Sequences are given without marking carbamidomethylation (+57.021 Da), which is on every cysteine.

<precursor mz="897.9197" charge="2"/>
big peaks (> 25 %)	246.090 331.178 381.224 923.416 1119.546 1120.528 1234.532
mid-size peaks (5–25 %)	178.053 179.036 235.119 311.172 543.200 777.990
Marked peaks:
  235.119 int(PH)
  246.090 b3
  381.224 y3
  923.416 y9
  1119.546 y11
Putative peptide: MGGLTTDPVPTGGDDPHK, 0.60

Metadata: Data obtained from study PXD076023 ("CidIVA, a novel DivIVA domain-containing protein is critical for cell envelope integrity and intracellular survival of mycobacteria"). Protease: trypsin. Fragment spectra were generated by HCD and measured on orbitrap.